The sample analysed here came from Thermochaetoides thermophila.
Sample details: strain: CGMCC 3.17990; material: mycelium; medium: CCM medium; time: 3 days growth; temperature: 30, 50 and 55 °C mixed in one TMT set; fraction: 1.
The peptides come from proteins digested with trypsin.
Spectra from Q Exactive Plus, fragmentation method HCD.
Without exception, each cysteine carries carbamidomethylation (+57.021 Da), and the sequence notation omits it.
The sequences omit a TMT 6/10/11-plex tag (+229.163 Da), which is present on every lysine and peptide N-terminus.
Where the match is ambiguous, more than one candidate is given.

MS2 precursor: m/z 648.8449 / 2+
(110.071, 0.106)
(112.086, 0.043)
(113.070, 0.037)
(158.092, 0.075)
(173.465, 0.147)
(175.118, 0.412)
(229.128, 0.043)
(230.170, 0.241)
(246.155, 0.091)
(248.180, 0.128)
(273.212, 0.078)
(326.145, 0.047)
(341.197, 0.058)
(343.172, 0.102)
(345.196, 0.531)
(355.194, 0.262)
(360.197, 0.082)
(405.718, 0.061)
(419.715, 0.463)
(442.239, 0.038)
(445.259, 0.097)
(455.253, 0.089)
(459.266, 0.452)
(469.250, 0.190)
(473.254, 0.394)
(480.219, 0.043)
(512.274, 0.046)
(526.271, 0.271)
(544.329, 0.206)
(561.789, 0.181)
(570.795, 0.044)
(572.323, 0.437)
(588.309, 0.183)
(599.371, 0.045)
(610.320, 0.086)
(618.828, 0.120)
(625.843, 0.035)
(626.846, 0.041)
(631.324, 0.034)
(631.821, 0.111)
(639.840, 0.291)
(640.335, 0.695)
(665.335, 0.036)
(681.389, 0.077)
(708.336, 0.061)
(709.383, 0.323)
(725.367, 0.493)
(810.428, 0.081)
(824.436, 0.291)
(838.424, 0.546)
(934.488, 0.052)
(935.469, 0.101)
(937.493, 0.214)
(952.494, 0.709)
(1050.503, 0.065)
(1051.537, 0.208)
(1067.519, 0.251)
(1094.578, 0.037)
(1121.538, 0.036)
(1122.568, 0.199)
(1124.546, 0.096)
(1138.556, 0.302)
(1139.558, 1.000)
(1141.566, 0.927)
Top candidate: DQVHEVNAR
Posterior probability: 99%
Elemental formula: C51[13C]4H90N17[15N]O18
Share of listed intensity explained: 70%
Cleavages seen: 8 of 8
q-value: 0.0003
Protein match: V-type proton ATPase subunit a (CTHT_0006730, G0RYH7)
Location: 280-288
Organism: Chaetomium thermophilum
Observed mass: 1295.675 Da
Annotated peaks:
(110.071, 0.106) imm H
(112.086, 0.043) imm R-NH3
(113.070, 0.037) unassigned
(158.092, 0.075) y1-NH3
(173.465, 0.147) unassigned
(175.118, 0.412) y1
(229.128, 0.043) y2-NH3
(230.170, 0.241) whole tag
(246.155, 0.091) y2
(248.180, 0.128) unassigned
(273.212, 0.078) unassigned
(326.145, 0.047) unassigned
(341.197, 0.058) unassigned
(343.172, 0.102) y3-NH3
(345.196, 0.531) b1
(355.194, 0.262) b4^2+
(360.197, 0.082) y3
(405.718, 0.061) unassigned
(419.715, 0.463) b5^2+
(442.239, 0.038) y4-NH3
(445.259, 0.097) a2
(455.253, 0.089) unassigned
(459.266, 0.452) y4
(469.250, 0.190) b6^2+
(473.254, 0.394) b2
(480.219, 0.043) internal HEVN
(512.274, 0.046) unassigned
(526.271, 0.271) b7^2+
(544.329, 0.206) a3
(561.789, 0.181) b8^2+
(570.795, 0.044) unassigned
(572.323, 0.437) b3
(588.309, 0.183) y5
(599.371, 0.045) unassigned
(610.320, 0.086) unassigned
(618.828, 0.120) unassigned
(625.843, 0.035) unassigned
(626.846, 0.041) unassigned
(631.324, 0.034) unassigned
(631.821, 0.111) unassigned
(639.840, 0.291) precursor-H2O^2+
(640.335, 0.695) precursor-NH3^2+
(665.335, 0.036) unassigned
(681.389, 0.077) a4
(708.336, 0.061) y6-NH3
(709.383, 0.323) b4
(725.367, 0.493) y6
(810.428, 0.081) a5
(824.436, 0.291) y7
(838.424, 0.546) b5
(934.488, 0.052) y8-H2O
(935.469, 0.101) y8-NH3
(937.493, 0.214) b6
(952.494, 0.709) y8
(1050.503, 0.065) unassigned
(1051.537, 0.208) b7
(1067.519, 0.251) unassigned
(1094.578, 0.037) a8
(1121.538, 0.036) unassigned
(1122.568, 0.199) b8
(1124.546, 0.096) unassigned
(1138.556, 0.302) unassigned
(1139.558, 1.000) unassigned
(1141.566, 0.927) unassigned